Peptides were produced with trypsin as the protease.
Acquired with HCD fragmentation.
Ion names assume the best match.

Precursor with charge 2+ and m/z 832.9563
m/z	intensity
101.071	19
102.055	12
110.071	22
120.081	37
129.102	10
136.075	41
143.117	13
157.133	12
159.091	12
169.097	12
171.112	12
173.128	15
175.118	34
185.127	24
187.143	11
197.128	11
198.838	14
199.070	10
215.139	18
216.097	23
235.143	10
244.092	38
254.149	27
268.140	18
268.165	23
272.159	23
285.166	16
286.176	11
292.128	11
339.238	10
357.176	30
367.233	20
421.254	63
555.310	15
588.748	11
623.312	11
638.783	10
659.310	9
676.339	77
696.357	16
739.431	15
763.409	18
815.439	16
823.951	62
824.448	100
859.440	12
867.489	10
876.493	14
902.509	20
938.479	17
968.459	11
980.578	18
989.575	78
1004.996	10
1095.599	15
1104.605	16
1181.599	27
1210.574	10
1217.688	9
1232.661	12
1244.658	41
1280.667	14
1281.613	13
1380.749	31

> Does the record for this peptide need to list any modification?
Nope.

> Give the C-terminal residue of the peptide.
R = arginine.

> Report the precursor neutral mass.
1663.898 Da, calculated as (m/z − 1.00728) × 2.

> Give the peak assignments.
824.448 (p-NH3²⁺); 989.575 (y8); 676.339 (b5); 421.254 (y3); 823.951 (p-H2O²⁺); 1244.658 (b10); 136.075 (imm(Y)); 120.081 (imm(F)); 175.118 (y1); 1380.749 (y11); 902.509 (b7); 101.071 (a1); 763.409 (y6); 268.140 (b2-NH3); 285.166 (b2); 1104.605 (y9); 876.493 (y7); 1217.688 (y10); 659.310 (b5-NH3)

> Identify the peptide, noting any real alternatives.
{"QRYLDLILNDFVR": "99%"}

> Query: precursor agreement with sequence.
m/z calculated: 832.9596. Resulting error: -3.9 ppm.

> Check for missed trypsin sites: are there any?
1; cleavage was missed after R2.

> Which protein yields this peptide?
Lysine--tRNA ligase (KARS1, Q15046), residues 229 to 241.